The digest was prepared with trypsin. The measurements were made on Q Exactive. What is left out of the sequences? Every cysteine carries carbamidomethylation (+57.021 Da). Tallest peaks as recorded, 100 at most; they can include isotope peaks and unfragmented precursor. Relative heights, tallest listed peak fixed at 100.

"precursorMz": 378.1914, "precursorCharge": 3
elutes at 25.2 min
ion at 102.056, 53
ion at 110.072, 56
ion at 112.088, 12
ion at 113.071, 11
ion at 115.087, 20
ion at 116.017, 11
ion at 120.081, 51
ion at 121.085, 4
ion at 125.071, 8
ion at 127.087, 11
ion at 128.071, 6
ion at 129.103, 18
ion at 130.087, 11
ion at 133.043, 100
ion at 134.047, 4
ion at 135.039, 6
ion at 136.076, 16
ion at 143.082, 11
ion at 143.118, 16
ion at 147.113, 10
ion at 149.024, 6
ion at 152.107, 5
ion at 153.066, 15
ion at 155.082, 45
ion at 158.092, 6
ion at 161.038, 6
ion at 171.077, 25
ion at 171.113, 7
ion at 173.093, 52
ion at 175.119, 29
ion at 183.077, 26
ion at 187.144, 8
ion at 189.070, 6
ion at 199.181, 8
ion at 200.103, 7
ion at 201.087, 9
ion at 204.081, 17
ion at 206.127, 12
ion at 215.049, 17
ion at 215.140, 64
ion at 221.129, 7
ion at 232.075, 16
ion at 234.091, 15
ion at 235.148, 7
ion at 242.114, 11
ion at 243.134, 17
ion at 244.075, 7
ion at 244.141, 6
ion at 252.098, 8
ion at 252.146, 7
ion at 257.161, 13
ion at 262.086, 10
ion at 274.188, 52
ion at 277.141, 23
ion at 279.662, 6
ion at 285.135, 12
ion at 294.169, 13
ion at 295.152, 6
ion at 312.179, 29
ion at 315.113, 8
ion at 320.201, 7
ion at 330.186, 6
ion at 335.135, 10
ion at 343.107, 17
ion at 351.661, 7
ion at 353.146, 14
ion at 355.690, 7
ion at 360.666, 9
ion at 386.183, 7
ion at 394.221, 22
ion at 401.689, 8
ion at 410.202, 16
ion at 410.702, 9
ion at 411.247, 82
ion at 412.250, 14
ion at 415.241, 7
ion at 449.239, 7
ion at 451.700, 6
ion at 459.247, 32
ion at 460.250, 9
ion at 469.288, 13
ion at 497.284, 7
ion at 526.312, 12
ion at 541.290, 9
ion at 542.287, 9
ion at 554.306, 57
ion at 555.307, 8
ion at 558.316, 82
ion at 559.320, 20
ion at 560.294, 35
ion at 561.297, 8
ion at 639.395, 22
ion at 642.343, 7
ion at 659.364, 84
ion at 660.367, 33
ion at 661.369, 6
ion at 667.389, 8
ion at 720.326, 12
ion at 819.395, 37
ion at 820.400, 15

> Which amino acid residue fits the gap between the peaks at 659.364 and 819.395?
Here the gap is 160.031, a match for cysteine (C) with carbamidomethylation with its residue mass of 160.031.

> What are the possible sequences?
LEACTFHRV
Confidence: very strong, 99%

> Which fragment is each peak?
274.188 y2+, 411.247 y3+, 206.127 y3++, 558.316 y4+, 279.662 y4++, 659.364 y5+, 330.186 y5++, 819.395 y6+, 410.202 y6++, 243.134 b2+, 257.161 y2-NH3+, 394.221 y3-NH3+, 541.290 y4-NH3+, 642.343 y5-NH3+, 401.689 y6-NH3++, 215.140 a2+, 386.183 internal TFH, 542.287 internal TFHR, 102.056 E immonium, 110.072 H immonium, 112.088 R-NH3 immonium, 120.081 F immonium, 133.043 C(cam) immonium, 121.085 F immonium 13C, 134.047 C(cam) immonium 13C, 410.702 y6++ 13C, 412.250 y3+ 13C, 559.320 y4+ 13C, 660.367 y5+ 13C, 661.369 y5+ 13C2, 820.400 y6+ 13C

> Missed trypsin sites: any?
1, namely after R8.

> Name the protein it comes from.
Serotransferrin (TF, P27425), residues 698 to 706; it is shared, with other genes numbering 1.

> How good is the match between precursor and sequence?
Computed m/z 378.1904, giving +2.5 ppm error.

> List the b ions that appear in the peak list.
b2.